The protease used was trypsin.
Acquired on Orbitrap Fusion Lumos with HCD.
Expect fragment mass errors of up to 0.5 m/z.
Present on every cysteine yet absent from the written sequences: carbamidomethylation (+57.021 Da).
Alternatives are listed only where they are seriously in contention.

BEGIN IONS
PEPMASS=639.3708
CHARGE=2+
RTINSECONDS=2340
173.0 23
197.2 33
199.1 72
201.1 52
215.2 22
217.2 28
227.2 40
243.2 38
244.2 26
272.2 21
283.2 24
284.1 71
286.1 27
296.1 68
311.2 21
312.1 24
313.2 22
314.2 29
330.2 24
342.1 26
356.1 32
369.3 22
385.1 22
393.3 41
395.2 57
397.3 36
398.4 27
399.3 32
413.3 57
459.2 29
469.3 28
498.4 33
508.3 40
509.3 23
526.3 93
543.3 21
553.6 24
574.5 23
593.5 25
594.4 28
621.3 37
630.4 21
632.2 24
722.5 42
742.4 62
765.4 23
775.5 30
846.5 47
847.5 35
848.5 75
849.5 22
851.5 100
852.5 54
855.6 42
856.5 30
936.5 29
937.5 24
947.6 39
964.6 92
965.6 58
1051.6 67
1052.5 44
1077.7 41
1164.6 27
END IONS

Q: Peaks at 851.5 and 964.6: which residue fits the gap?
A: That is a gap of 113.1, so it matches leucine or isoleucine (L/I) (residue mass 113.1).

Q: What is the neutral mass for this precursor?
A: Multiplying (m/z − 1.00728) by 2 gives a neutral mass of 1276.727 Da.

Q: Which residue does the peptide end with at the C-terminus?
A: The residue is lysine (K).

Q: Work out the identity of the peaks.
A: {"y7": 851.5, "y8": 964.6, "y8 13C": 965.6, "y7 13C": 852.5, "b2": 201.1, "y6": 722.5, "y3": 393.3, "y9": 1077.7, "b3": 314.2, "a3": 286.1, "y10": 1164.6, "y5": 593.5, "a2": 173.0, "parent-H2O++": 630.4}

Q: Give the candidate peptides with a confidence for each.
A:
1. LSILEETVFVK, probability 99%

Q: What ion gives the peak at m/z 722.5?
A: The m/z 722.5 peak is y6, meaning the last 6 residues (ETVFVK), charge 1+.

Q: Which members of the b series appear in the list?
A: b2 and b3.

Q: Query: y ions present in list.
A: y3, y5, y6, y7, y8, y9 and y10.

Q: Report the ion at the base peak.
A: The peak at m/z 851.5 is y7: the last 7 residues (EETVFVK), charge 1+.